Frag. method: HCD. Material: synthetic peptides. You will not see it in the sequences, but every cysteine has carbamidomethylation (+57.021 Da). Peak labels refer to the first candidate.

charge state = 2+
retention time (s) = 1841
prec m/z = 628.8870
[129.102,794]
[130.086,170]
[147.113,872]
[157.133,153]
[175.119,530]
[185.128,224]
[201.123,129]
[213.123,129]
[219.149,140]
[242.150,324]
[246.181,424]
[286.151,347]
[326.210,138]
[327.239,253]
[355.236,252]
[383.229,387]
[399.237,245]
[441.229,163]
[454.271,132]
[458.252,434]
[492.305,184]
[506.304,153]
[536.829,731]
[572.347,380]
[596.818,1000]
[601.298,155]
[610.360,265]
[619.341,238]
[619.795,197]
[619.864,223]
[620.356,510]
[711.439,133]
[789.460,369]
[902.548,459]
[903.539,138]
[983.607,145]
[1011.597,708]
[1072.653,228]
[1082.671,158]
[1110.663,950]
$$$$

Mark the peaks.
147.113 → y1
246.181 → y2
789.460 → y8
902.548 → y9
1072.653 → y11
536.829 → y11^2
572.347 → y12^2
185.128 → b2
242.150 → b3
355.236 → b4
1011.597 → b11
506.304 → b11^2
1110.663 → b12
129.102 → y1-18
130.086 → y1-17
327.239 → y3-18
157.133 → a2
983.607 → a11
1082.671 → a12
201.123 → int LS

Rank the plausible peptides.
{"LAGLLSRSGGVVK": "99%"}

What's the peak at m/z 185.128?
At m/z 185.128: b2, corresponding to the first 2 residues (LA), charge 1+.

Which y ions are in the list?
y1, y2, y8, y9, y11 and y12.

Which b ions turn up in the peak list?
b2, b3, b4, b11 and b12.

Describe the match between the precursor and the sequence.
m/z (calc) = 628.8879; error = -1.4 ppm.